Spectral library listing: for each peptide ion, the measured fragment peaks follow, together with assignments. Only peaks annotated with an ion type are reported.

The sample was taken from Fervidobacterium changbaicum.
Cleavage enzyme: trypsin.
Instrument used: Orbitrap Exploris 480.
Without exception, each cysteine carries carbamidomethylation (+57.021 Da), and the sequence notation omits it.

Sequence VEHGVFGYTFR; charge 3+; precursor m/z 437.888
790.389 4 "y6+";
726.354 11 "b7+";
643.315 34 "y5+";
625.304 5 "y5-H2O+";
586.300 16 "y4+";
568.290 4 "y4-H2O+";
522.268 14 "b5+";
423.233 29 "y3+";
366.177 5 "b3+";
324.131 7 "internal EHG";
322.186 10 "y2+";
305.162 5 "y2-NH3+";
267.110 5 "internal EH";
249.124 9 "internal TF";
201.123 18 "a2+";
195.087 10 "internal HG";
175.119 21 "y1+";
158.092 5 "y1-NH3+";
136.075 72 "immonium Y";
120.081 100 "immonium F"
Confidence: very high

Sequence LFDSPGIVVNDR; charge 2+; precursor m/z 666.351
1218.622 6 "y11+";
1071.544 59 "y10+";
1054.528 6 "y10-NH3+";
956.513 33 "y9+";
869.483 100 "y8+";
852.451 5 "y8-NH3+";
772.428 22 "y7+";
715.409 9 "y6+";
712.362 4 "b7-H2O+";
602.324 31 "y5+";
527.270 5 "y10-H2O++";
503.255 16 "y4+";
469.758 5 "y9-H2O++";
463.221 6 "b4+";
435.243 16 "y8++";
404.187 10 "y3+";
387.157 3 "y3-NH3+";
376.188 18 "b3+";
367.236 5 "internal PGIV";
350.134 8 "internal FDS";
268.165 7 "internal PGI";
263.104 6 "internal FD";
261.159 22 "b2+";
233.164 60 "a2+";
213.160 5 "internal IV";
203.066 8 "internal DS";
175.119 30 "y1+";
155.082 9 "internal PG";
120.081 75 "immonium F"
Confidence: very high

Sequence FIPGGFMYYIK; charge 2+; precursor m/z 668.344
1075.527 50 "y9+";
978.476 72 "y8+";
921.454 25 "y7+";
864.429 6 "y6+";
717.370 10 "y5+";
653.276 31 "internal PGGFMY";
586.325 14 "y4+";
538.268 58 "y9++";
490.210 21 "internal PGGFM";
458.175 6 "internal MYY";
423.259 14 "y3+";
393.160 4 "internal GGFM";
359.171 16 "internal PGGF";
327.135 5 "internal YY";
295.110 5 "internal MY";
267.116 4 "internal MY-CO";
261.160 13 "b2+";
260.197 17 "y2+";
233.165 100 "a2+";
212.103 14 "internal PGG";
155.081 21 "internal PG";
147.113 38 "y1+";
136.076 20 "immonium Y";
130.086 19 "y1-NH3+";
129.102 22 "y1-H2O+";
127.087 18 "internal PG-CO";
120.081 85 "immonium F"
Confidence: very high

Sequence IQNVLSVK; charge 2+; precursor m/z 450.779
787.468 60 "y7+";
770.442 60 "y7-NH3+";
769.453 12 "y7-H2O+";
659.408 100 "y6+";
642.379 10 "y6-NH3+";
641.401 13 "y6-H2O+";
545.364 20 "y5+";
455.257 6 "b4+";
446.296 46 "y4+";
438.237 8 "b4-NH3+";
428.287 6 "y4-H2O+";
414.233 9 "internal NVLS";
385.231 21 "y7-H2O++";
356.192 9 "b3+";
342.174 9 "internal QNV";
338.180 4 "b3-H2O+";
333.213 57 "y3+";
327.202 15 "internal NVL";
315.204 4 "y3-H2O+";
246.181 18 "y2+";
243.110 13 "internal QN";
242.150 40 "b2+";
225.123 22 "b2-NH3+";
214.155 7 "a2+";
214.119 39 "internal NV";
213.159 4 "internal VL";
201.122 11 "internal LS";
187.107 6 "internal SV";
186.123 23 "internal NV-CO";
173.128 3 "internal LS-CO";
169.097 5 "internal SV-H2O";
147.113 55 "y1+";
130.086 27 "y1-NH3+";
129.102 54 "y1-H2O+"
Confidence: very high

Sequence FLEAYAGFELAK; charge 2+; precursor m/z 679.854
1211.629 4 "y11+";
1098.545 34 "y10+";
1080.541 7 "y10-H2O+";
969.504 23 "y9+";
898.468 24 "y8+";
735.403 27 "y7+";
664.365 24 "y6+";
607.345 5 "y5+";
461.242 6 "b4+";
460.275 7 "y4+";
405.174 7 "internal AGFE";
390.201 16 "b3+";
364.151 4 "internal EAY";
346.139 4 "internal EAY-H2O";
334.140 6 "internal GFE";
331.234 10 "y3+";
314.171 6 "internal LEA";
261.159 38 "b2+";
243.133 12 "internal LE";
235.108 5 "internal AY";
233.165 100 "a2+";
218.151 10 "y2+";
215.139 8 "internal LE-CO";
207.113 3 "internal AY-CO";
205.097 6 "internal GF";
201.123 3 "y2-NH3+";
201.087 6 "internal EA";
177.100 2 "internal GF-CO";
173.092 4 "internal EA-CO";
147.113 11 "y1+";
136.076 25 "immonium Y";
130.086 5 "y1-NH3+";
129.102 9 "y1-H2O+";
120.081 98 "immonium F"
Confidence: very high